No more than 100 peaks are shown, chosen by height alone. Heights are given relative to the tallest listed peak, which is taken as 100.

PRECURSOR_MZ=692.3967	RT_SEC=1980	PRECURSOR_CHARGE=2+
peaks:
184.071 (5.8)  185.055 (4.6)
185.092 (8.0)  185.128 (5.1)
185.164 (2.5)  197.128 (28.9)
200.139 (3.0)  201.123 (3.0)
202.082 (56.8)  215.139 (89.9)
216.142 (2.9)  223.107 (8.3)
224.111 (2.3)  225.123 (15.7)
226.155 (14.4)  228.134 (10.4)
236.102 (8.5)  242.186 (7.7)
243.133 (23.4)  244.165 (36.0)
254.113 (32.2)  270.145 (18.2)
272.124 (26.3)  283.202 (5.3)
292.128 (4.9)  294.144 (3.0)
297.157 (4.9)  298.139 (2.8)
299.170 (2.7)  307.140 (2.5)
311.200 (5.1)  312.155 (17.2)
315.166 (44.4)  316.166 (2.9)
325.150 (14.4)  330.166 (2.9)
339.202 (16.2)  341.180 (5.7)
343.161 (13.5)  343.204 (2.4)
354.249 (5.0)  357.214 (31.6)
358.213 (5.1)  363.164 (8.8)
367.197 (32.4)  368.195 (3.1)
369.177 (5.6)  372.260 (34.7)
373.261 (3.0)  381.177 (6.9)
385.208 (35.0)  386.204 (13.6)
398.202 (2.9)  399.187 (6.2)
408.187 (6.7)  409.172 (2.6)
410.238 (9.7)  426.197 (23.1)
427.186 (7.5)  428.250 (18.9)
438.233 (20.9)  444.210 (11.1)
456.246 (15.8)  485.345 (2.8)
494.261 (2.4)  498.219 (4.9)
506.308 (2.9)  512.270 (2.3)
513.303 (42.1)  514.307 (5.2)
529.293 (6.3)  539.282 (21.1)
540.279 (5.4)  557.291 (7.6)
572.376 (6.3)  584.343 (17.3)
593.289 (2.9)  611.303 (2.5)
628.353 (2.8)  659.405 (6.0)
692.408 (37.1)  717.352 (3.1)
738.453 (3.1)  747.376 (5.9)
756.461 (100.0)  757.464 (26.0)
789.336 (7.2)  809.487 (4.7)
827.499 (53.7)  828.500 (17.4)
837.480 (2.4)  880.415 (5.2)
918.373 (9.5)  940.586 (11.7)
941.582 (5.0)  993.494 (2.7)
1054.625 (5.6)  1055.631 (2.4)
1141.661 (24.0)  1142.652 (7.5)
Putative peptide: EISNLAPSSIKPK
Assignment confidence: secure
Chemical formula: C61H106N16O20 | Calculated monoisotopic mass: 1382.7769 Da | Precursor mass error: +1.4 ppm | Explained intensity: 69% | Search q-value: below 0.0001 | Protein: Actin (LMXM_04_1230, E9AKA4) | Taxon: Leishmania mexicana
Labelled peaks: 184.071 is int SN-H2O; 185.092 is int PS; 185.128 is int LA; 200.139 is int NL-CO; 201.123 is int IS; 202.082 is int SN; 215.139 is a2+; 216.142 is a2+ iso1; 225.123 is b2-H2O+; 226.155 is y2-H2O+; 228.134 is int NL; 242.186 is int IK; 243.133 is b2+; 244.165 is y2+; 254.113 is int PSS-H2O; 272.124 is int PSS; 297.157 is int ISN-H2O; 299.170 is int NLA; 312.155 is b3-H2O+; 315.166 is int ISN; 316.166 is int ISN iso1; 330.166 is b3+; 343.161 is int APSS; 354.249 is y3-H2O+; 372.260 is y3+; 373.261 is y3+ iso1; 385.208 is int PSSI; 386.204 is int SNLA; 426.197 is b4-H2O+; 427.186 is b4-NH3+; 428.250 is int ISNL; 444.210 is b4+; 485.345 is y4+; 513.303 is int PSSIK; 514.307 is int PSSIK iso1; 539.282 is b5-H2O+; 557.291 is b5+; 572.376 is y5+; 611.303 is b6-NH3+; 659.405 is y6+; 738.453 is y7-H2O+; 756.461 is y7+; 757.464 is y7+ iso1; 809.487 is y8-H2O+; 827.499 is y8+; 828.500 is y8+ iso1; 940.586 is y9+; 941.582 is y9+ iso1; 1054.625 is y10+; 1055.631 is y10+ iso1; 1141.661 is y11+

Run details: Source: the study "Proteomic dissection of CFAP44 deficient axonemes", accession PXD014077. The sample analysed here came from Leishmania mexicana MHOM/GT/2001/U1103. The sample: strain: MHOM/GT/2001/U1103 Cas9 T7; material: flagellar skeletons (axonemes) of promastigotes; genotype: parental (Cas9 T7); extract: detergent- and salt-insoluble flagellar skeleton fraction. Protease: trypsin. The peptide ions were fragmented by HCD; the mass spectrometer was Q Exactive.